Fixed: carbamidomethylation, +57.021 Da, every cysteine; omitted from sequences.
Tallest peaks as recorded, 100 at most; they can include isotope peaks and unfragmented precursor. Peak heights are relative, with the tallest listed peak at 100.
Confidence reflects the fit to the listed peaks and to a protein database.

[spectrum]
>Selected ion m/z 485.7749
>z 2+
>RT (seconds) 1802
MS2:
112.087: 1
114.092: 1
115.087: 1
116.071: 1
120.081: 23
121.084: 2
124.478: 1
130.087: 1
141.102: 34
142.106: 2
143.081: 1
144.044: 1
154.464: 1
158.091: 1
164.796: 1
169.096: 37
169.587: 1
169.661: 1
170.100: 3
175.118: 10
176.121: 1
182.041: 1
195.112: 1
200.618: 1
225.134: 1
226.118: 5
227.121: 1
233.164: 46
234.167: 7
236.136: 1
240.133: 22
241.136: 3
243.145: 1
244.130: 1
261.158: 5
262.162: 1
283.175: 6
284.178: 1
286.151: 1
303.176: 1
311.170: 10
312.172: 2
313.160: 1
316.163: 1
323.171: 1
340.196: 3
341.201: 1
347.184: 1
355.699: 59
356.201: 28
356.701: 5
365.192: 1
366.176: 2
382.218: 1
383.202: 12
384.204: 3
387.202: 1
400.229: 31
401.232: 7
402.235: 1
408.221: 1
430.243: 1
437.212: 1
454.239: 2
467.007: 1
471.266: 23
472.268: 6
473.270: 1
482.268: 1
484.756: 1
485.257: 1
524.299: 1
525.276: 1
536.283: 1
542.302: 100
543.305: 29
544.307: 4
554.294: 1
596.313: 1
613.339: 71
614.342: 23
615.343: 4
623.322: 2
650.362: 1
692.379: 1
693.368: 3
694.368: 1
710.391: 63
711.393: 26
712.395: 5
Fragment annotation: y1 175.118, y2 303.176, y3 400.229, y4 471.266, y4^2 236.136, y5 542.302, y6 613.339, y7 710.391, y7^2 355.699, b2 261.158, y1-NH3 158.091, y2-NH3 286.151, y3-H2O 382.218, y3-NH3 383.202, y4-NH3 454.239, y5-NH3 525.276, y6-NH3 596.313, y7-NH3 693.368, y7-NH3^2 347.184, b7-H2O 650.362, a2 233.164, AA-CO internal 115.087, PA-CO internal 141.102, AA internal 143.081, PA internal 169.096, PQ internal 226.118, PAA internal 240.133, PAAA internal 311.170, PAAAP internal 408.221, PAAAPQ internal 536.283, immonium R-NH3 112.087, immonium F 120.081, immonium F+i 121.084, PA-CO internal+i 142.106, PA internal+i 170.100, y1+i 176.121, PQ internal+i 227.121, a2+i 234.167, PAA internal+i 241.136, b2+i 262.162, PAAA internal+i 312.172, y7^2+i 356.201, y7^2+2i 356.701, y3-NH3+i 384.204, y3+i 401.232, y3+2i 402.235, y4+i 472.268, y4+2i 473.270, y5+i 543.305, y5+2i 544.307, y6+i 614.342, y6+2i 615.343, y7-NH3+i 694.368, y7+i 711.393, y7+2i 712.395
First choice: FIPAAAPQR
Probability correct: 99%
Elemental formula: C45H71N13O11; Theoretical neutral mass: 969.5396 Da; Mass error: -4.5 ppm; Organism: Homo sapiens; Measured neutral mass: 969.535 Da

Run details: Sampled organism(s): Homo sapiens. Fragmentation method: HCD.